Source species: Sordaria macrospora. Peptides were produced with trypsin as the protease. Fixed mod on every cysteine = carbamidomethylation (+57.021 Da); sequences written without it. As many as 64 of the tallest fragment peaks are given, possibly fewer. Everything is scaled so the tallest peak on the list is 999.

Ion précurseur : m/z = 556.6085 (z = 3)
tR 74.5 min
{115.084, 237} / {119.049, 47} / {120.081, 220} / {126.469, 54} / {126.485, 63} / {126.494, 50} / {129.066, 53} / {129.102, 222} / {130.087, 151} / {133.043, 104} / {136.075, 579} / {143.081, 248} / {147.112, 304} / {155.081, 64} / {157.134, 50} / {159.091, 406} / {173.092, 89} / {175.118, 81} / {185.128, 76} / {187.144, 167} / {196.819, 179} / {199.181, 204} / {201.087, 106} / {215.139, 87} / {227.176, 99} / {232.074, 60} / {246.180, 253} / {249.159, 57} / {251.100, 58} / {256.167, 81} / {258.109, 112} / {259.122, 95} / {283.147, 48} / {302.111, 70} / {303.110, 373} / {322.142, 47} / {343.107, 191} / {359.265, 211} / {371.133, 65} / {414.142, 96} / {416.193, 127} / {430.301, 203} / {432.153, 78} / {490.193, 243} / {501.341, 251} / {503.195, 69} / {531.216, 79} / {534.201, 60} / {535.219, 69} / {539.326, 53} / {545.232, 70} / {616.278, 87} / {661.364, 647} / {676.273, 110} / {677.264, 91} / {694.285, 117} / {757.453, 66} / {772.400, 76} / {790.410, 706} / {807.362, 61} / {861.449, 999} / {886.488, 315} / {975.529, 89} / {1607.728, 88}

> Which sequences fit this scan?
AADWSYIAECAALVK (prob. 0.99)

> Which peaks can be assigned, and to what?
147.112 y1 +K | 246.180 y2 +V | 359.265 y3 +L | 430.301 y4 +A | 501.341 y5 +A | 661.364 y6 +C | 790.410 y7 +E | 861.449 y8 +A | 143.081 b2 +AA | 258.109 b3 +D | 531.216 b5 +WS | 694.285 b6 +Y | 807.362 b7 +I | 129.102 y1-H2O | 130.087 y1-NH3 | 772.400 y7-H2O | 676.273 b6-H2O | 157.134 int. IA-CO | 173.092 int. AE-CO | 185.128 int. IA | 201.087 int. AE | 232.074 int. CA | 251.100 int. SY | 256.167 int. AAL | 302.111 int. DW | 303.110 int. CAA | 416.193 int. CAAL | 432.153 int. AECA | 133.043 immonium C(cam) | 136.075 immonium Y | 159.091 immonium W